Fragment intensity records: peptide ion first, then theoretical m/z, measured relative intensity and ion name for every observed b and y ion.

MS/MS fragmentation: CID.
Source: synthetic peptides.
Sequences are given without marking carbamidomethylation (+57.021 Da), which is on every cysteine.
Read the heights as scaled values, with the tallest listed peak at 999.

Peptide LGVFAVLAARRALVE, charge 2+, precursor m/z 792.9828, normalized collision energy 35
247.129 / 42 "y2+"
270.181 / 47 "b3+"
360.213 / 6 "y3+"
407.748 / 11 "y7++"
417.250 / 56 "b4+"
431.250 / 63 "y4+"
443.267 / 219 "y8++"
488.287 / 175 "b5+"
499.809 / 73 "y9++"
499.811 / 73 "b10++"
549.343 / 33 "y10++"
577.861 / 364 "b11++"
584.862 / 92 "y11++"
587.351 / 476 "y5+"
587.355 / 476 "b6+"
613.380 / 283 "b12++"
658.396 / 195 "y12++"
669.922 / 830 "b13++"
700.439 / 115 "b7+"
707.930 / 97 "y13++"
719.456 / 999 "b14++"
736.441 / 115 "y14++"
743.452 / 85 "y6+"
771.476 / 205 "b8+"
814.489 / 58 "y7+"
842.513 / 50 "b9+"
885.526 / 131 "y8+"
998.611 / 297 "y9+"
998.615 / 297 "b10+"
1097.679 / 56 "y10+"
1154.716 / 13 "b11+"
1168.716 / 61 "y11+"
1225.753 / 5 "b12+"
1315.784 / 31 "y12+"
1338.837 / 23 "b13+"
1437.905 / 5 "b14+"
1471.874 / 2 "y14+"

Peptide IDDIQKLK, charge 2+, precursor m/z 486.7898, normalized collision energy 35
147.113 / 42 "y1+"
229.118 / 239 "b2+"
260.197 / 87 "y2+"
315.221 / 62 "y5++"
344.145 / 310 "b3+"
357.195 / 24 "b6++"
372.734 / 999 "y6++"
388.292 / 131 "y3+"
413.737 / 4 "b7++"
430.248 / 728 "y7++"
457.229 / 62 "b4+"
516.350 / 335 "y4+"
585.288 / 69 "b5+"
629.434 / 262 "y5+"
713.383 / 81 "b6+"
744.461 / 779 "y6+"
826.467 / 317 "b7+"
859.488 / 435 "y7+"

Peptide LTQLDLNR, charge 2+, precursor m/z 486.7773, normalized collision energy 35
175.119 / 100 "y1+"
215.139 / 280 "b2+"
259.140 / 21 "y4++"
289.162 / 195 "y2+"
343.198 / 185 "b3+"
379.711 / 778 "y6++"
402.246 / 281 "y3+"
430.235 / 405 "y7++"
456.282 / 335 "b4+"
517.273 / 771 "y4+"
571.309 / 137 "b5+"
630.357 / 882 "y5+"
684.393 / 60 "b6+"
758.416 / 999 "y6+"
798.436 / 54 "b7+"
859.463 / 124 "y7+"

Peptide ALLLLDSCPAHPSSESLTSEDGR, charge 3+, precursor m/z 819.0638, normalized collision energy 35
232.140 / 2 "y2+"
282.125 / 8 "y5++"
298.213 / 104 "b3+"
332.648 / 23 "y6++"
347.167 / 18 "y3+"
389.190 / 26 "y7++"
411.297 / 136 "b4+"
432.707 / 48 "y8++"
476.210 / 28 "y4+"
497.228 / 28 "y9++"
524.381 / 166 "b5+"
563.242 / 58 "y5+"
584.260 / 28 "y11++"
596.313 / 41 "b11++"
632.786 / 65 "y12++"
639.408 / 105 "b6+"
644.840 / 58 "b12++"
664.290 / 105 "y6+"
688.356 / 153 "b13++"
701.316 / 174 "y13++"
726.440 / 158 "b7+"
731.872 / 116 "b14++"
736.834 / 135 "y14++"
785.361 / 587 "y15++"
839.909 / 49 "b16++"
864.406 / 103 "y8+"
865.376 / 175 "y16++"
886.470 / 168 "b8+"
896.451 / 71 "b17++"
908.892 / 245 "y17++"
946.975 / 86 "b18++"
966.405 / 999 "y18++"
983.523 / 37 "b9+"
990.491 / 37 "b19++"
993.448 / 53 "y9+"
1022.947 / 717 "y19++"
1054.560 / 69 "b10+"
1055.012 / 69 "b20++"
1079.490 / 534 "y20++"
1080.480 / 125 "y10+"
1112.526 / 45 "b21++"
1136.031 / 138 "y21++"
1141.036 / 43 "b22++"
1167.512 / 28 "y11+"
1191.619 / 64 "b11+"
1192.574 / 34 "y22++"
1264.565 / 49 "y12+"
1288.672 / 21 "b12+"
1375.704 / 31 "b13+"
1401.624 / 8 "y13+"
1462.736 / 21 "b14+"
1472.661 / 13 "y14+"
1816.777 / 4 "y17+"

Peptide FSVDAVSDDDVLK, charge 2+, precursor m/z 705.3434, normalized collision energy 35
235.108 / 30 "b2+"
260.197 / 25 "y2+"
334.176 / 14 "b3+"
352.677 / 1 "y6++"
359.265 / 19 "y3+"
396.193 / 1 "y7++"
449.203 / 79 "b4+"
474.292 / 60 "y4+"
481.245 / 2 "y9++"
520.240 / 71 "b5+"
538.759 / 2 "y10++"
588.293 / 92 "y11++"
589.319 / 95 "y5+"
619.309 / 144 "b6+"
631.809 / 12 "y12++"
704.346 / 1 "y6+"
706.341 / 1 "b7+"
791.378 / 999 "y7+"
821.368 / 24 "b8+"
890.447 / 520 "y8+"
936.395 / 17 "b9+"
961.484 / 222 "y9+"
1051.422 / 20 "b10+"
1076.511 / 334 "y10+"
1150.490 / 32 "b11+"
1175.579 / 116 "y11+"
1262.611 / 21 "y12+"
1263.574 / 54 "b12+"

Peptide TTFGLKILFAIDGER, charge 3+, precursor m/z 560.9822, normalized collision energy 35
175.119 / 21 "y1+"
181.095 / 1 "y3++"
203.103 / 56 "b2+"
295.151 / 50 "y5++"
304.162 / 12 "y2+"
330.669 / 31 "y6++"
350.171 / 8 "b3+"
361.183 / 164 "y3+"
381.231 / 2 "b7++"
404.203 / 105 "y7++"
407.193 / 10 "b4+"
437.773 / 40 "b8++"
460.745 / 26 "y8++"
476.210 / 402 "y4+"
511.308 / 58 "b9++"
517.287 / 27 "y9++"
520.277 / 60 "b5+"
546.826 / 212 "b10++"
581.335 / 37 "y10++"
589.294 / 288 "y5+"
603.368 / 161 "b11++"
637.877 / 26 "y11++"
648.372 / 26 "b6+"
660.331 / 230 "y6+"
660.882 / 230 "b12++"
666.388 / 167 "y12++"
689.392 / 15 "b13++"
739.922 / 999 "y13++"
753.914 / 7 "b14++"
761.456 / 35 "b7+"
790.446 / 18 "y14++"
807.400 / 95 "y7+"
874.540 / 79 "b8+"
920.484 / 8 "y8+"
1021.608 / 40 "b9+"
1033.568 / 4 "y9+"
1092.645 / 97 "b10+"
1205.729 / 1 "b11+"

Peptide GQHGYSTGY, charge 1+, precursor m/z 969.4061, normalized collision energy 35
323.146 / 57 "b3+"
340.150 / 71 "y3+"
380.168 / 99 "b4+"
427.182 / 31 "y4+"
543.231 / 560 "b5+"
590.246 / 38 "y5+"
630.263 / 271 "b6+"
647.267 / 47 "y6+"
731.311 / 319 "b7+"
784.326 / 999 "y7+"
788.332 / 349 "b8+"
912.385 / 2 "y8+"

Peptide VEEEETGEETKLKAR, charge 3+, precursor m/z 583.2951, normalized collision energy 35
175.119 / 2 "y1+"
229.118 / 120 "b2+"
244.171 / 1 "y4++"
246.156 / 4 "y2+"
308.219 / 2 "y5++"
358.161 / 24 "b3+"
358.742 / 20 "y6++"
374.251 / 7 "y3+"
423.264 / 14 "y7++"
487.203 / 33 "b4+"
487.335 / 33 "y4+"
516.296 / 54 "y9++"
566.820 / 91 "y10++"
615.430 / 3 "y5+"
616.246 / 9 "b5+"
631.275 / 96 "b11++"
631.341 / 96 "y11++"
687.817 / 7 "b12++"
695.862 / 177 "y12++"
716.478 / 4 "y6+"
717.294 / 8 "b6+"
751.865 / 148 "b13++"
760.384 / 999 "y13++"
774.315 / 2 "b7+"
787.383 / 3 "b14++"
824.905 / 162 "y14++"
845.520 / 5 "y7+"
903.358 / 4 "b8+"
974.563 / 1 "y8+"
1031.584 / 2 "y9+"
1032.400 / 4 "b9+"
1132.632 / 2 "y10+"
1133.448 / 2 "b10+"
1261.543 / 1 "b11+"
1261.675 / 1 "y11+"
1374.627 / 1 "b12+"